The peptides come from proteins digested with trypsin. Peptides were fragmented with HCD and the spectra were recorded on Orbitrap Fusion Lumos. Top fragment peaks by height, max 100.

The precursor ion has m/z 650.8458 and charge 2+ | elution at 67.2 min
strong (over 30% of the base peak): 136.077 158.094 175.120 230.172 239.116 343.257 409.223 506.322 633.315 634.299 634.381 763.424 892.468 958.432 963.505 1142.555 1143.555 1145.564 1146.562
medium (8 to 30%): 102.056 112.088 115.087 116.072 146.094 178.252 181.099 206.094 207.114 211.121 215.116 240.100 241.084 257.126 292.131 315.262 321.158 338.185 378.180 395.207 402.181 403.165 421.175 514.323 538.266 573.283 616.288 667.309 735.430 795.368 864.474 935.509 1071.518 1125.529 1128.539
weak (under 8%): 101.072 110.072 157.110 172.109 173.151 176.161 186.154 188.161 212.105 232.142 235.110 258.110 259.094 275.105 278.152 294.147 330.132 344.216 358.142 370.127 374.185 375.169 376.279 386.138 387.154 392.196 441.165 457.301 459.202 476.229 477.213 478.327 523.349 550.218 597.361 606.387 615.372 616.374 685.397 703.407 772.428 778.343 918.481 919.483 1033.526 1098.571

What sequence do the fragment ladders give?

With m/z 650.8458 and charge 2+, the precursor has a neutral mass of 1299.677 Da.

For the y series, read from the C-terminus and start from water plus a proton (19.018):
y1 175.120: +156.102 = R
y2 338.185: +163.065 = Y
y3 409.223: +71.038 = A
y4 538.266: +129.043 = E
y5 667.309: +129.043 = E
y6 795.368: +128.059 = Q
y7 958.432: +163.064 = Y
Step from the last y ion to MH+: 342.25 = L/I with the terminal +229.16

b series, N-terminal end first, starting from the mass of a proton (1.007):
b1 343.257: +342.250 = L/I with the terminal +229.16
b2 506.322: +163.065 = Y
b3 634.381: +128.059 = Q
b4 763.424: +129.043 = E
b5 892.468: +129.044 = E
b6 963.505: +71.037 = A
Delta mass, final b ion to full peptide (MH+ minus water): 319.17 = maybe R + Y; order not shown

The match is the peptide (tmt)-LYQEEAYR. Its calculated mass is 1299.666 Da. The mass differences alone cannot distinguish L from I.

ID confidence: very strong
Peak annotations: 136.077 -> imm Y, 230.172 -> whole tag, 175.120 -> y1, 892.468 -> b5, 763.424 -> b4, 958.432 -> y7, 343.257 -> b1, 158.094 -> y1-17, 409.223 -> y3, 963.505 -> b6, 506.322 -> b2, 634.381 -> b3, 315.262 -> a1, 321.158 -> y2-17, 538.266 -> y4, 864.474 -> a5, 735.430 -> a4, 102.056 -> imm E, 795.368 -> y6, 403.165 -> internal YQE-18, 112.088 -> imm R-17, 421.175 -> internal YQE, 338.185 -> y2, 935.509 -> a6, 667.309 -> y5, 478.327 -> a2, 101.072 -> imm Q, 392.196 -> y3-17, 606.387 -> a3, 616.374 -> b3-18, 157.110 -> y1-18, 778.343 -> y6-17, 387.154 -> internal QEE, 330.132 -> internal EEA, 550.218 -> internal YQEE